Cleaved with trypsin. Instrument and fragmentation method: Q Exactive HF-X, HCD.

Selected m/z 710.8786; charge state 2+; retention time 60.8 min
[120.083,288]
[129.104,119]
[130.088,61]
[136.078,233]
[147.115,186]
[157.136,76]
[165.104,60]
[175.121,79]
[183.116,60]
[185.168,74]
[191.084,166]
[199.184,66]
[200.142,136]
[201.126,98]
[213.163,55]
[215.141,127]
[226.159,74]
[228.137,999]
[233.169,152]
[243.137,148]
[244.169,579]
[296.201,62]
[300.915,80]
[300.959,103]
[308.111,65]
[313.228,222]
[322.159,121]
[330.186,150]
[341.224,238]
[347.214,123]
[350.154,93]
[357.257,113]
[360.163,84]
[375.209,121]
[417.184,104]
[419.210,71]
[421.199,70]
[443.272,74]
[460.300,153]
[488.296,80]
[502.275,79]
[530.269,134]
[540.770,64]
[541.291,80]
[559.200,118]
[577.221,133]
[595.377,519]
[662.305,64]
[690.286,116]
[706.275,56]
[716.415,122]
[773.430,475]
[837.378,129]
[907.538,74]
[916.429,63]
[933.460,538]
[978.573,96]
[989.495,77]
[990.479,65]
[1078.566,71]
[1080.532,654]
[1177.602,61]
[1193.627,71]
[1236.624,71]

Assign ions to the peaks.
- y(1) +K, 147.115
- y(2) +P, 244.169
- y(3) +I, 357.257
- y(6) +PFD, 716.415
- y(7) +G, 773.430
- y(8) +C(cam), 933.460
- y(9) +F, 1080.532
- y(9) 2+, 540.770
- y(10) +L, 1193.627
- b(3) +GGL, 228.137
- b(4) +L, 341.224
- b(5) +F, 488.296
- y(1)-H2O, 129.104
- y(1)-NH3, 130.088
- y(2)-H2O, 226.159
- y(8)-NH3, 916.429
- a(3), 200.142
- a(4), 313.228
- a(5), 460.300
- int(FC(cam)), 308.111
- int(PFD), 360.163
- int(GPFD), 417.184
- int(LFC(cam)), 421.199
- imm(F), 120.083

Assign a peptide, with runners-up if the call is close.
GGLLFC(cam)GPFDIPK
Estimated probability: 0.99

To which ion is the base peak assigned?
The peak at m/z 228.137 comes from b(3), that is, the first 3 residues (GGL), charge 1+.

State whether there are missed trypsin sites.
No missed cleavages.

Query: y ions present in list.
y1, y2, y3, y6, y7, y8, y9 and y10.

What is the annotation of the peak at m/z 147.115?
m/z 147.115 = y(1); the last residue (K), charge 1+.